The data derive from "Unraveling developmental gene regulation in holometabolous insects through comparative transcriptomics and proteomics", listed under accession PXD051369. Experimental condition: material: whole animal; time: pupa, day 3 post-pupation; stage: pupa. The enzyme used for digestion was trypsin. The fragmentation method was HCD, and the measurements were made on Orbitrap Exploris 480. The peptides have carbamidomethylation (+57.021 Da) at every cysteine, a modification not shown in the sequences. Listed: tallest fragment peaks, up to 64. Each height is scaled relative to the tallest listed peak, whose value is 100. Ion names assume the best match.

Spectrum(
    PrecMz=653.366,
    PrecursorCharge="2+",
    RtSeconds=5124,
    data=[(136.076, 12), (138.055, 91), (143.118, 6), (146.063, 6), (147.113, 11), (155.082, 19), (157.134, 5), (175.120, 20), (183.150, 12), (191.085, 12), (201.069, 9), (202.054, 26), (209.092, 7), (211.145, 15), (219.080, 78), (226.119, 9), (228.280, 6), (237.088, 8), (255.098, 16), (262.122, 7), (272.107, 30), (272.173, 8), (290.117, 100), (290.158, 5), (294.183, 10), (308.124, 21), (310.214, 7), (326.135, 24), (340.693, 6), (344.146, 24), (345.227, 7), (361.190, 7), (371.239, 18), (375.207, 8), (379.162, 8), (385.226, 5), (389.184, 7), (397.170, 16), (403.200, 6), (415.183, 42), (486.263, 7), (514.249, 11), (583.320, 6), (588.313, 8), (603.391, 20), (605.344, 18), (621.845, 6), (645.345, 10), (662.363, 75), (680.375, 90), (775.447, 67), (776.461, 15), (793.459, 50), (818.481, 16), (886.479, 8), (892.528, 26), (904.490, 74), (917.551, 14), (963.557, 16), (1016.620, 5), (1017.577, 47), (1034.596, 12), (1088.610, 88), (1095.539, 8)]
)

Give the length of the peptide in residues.
12 amino acid residues.

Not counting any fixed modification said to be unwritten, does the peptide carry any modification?
No, none.

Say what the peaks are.
- y_1 +K, 147.113
- y_2 +F, 294.183
- y_5 +PLV, 603.391
- y_7 +SQ, 818.481
- y_8 +V, 917.551
- y_9 +V, 1016.620
- b_2 +MS, 219.080
- b_3 +A, 290.117
- b_4 +V, 389.184
- b_2-H2O, 201.069
- b_3-H2O, 272.107
- a_2, 191.085
- a_3, 262.122
- a_4, 361.190
- internal PLV, 310.214

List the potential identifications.
MSAVVSQPLVFK - 0.99